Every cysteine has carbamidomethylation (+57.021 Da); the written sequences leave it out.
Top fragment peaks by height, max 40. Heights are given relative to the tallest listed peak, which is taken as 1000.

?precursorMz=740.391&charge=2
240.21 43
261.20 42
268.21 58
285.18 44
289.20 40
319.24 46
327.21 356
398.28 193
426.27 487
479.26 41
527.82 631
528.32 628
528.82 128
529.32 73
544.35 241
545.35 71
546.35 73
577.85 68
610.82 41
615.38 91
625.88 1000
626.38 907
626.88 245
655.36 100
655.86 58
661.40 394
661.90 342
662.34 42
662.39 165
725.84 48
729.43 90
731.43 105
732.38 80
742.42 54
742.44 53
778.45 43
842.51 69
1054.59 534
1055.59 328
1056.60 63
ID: SAAPVPDINAPQTAK
Conf.: near certain
Next best: none found
Theoretical neutral mass: 1478.7729 Da | Intensity explained: 58% | Bonds covered: 10 of 14 | Species: Saccharomyces cerevisiae | Precursor neutral mass: 1478.767 Da | Order not shown by the fragments: S1-A2, P11-Q12, T13-K15
Peak annotations: 319.24 = y3, 327.21 = b4, 398.28 = a5, 426.27 = b5, 479.26 = y9^2+, 527.82 = y10^2+, 544.35 = y5, 545.35 = y5 M+1, 615.38 = y6, 625.88 = y12^2+, 661.40 = y13^2+, 729.43 = y7, 731.43 = p-H2O^2+, 842.51 = y8, 1054.59 = y10, 1055.59 = y10 M+1

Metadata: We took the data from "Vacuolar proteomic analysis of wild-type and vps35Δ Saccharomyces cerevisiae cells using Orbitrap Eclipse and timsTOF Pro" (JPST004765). The sample material stems from Saccharomyces cerevisiae. Recorded for this sample: strain: BY4741; material: isolated vacuoles; genotype: vps35 deletion; time: stationary phase. Protease used: trypsin. MS2 resolution: low (0.5 m/z tolerance).